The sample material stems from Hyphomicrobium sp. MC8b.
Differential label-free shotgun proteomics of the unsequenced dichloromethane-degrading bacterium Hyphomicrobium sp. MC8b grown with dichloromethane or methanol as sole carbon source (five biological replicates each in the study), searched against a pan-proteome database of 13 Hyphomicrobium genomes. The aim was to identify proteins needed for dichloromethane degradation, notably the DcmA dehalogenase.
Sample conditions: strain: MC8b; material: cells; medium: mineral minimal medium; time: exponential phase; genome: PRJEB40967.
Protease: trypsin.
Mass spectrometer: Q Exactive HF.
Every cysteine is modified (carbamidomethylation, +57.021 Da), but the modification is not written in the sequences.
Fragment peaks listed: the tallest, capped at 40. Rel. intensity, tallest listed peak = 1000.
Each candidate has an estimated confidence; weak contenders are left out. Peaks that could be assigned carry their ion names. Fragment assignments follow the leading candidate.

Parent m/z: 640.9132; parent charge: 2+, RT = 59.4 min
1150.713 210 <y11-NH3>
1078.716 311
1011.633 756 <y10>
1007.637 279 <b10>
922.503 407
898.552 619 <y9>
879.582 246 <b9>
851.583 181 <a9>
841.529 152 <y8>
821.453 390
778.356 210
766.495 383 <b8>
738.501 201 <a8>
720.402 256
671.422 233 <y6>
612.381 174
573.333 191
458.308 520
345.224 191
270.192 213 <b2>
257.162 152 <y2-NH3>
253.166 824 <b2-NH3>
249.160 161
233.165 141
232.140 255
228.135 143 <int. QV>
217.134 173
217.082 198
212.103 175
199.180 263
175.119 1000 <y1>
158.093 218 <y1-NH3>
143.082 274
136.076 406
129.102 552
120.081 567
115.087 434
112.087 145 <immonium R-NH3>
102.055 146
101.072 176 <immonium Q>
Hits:
1. IRIGGLGVLQVR - 0.99
Modified residues: none
Molecular formula: C57H105N19O14
Theoretical neutral mass: 1279.8088 Da
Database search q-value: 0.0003
Order taken from the database: I1-R2, G5-L6, G7-V8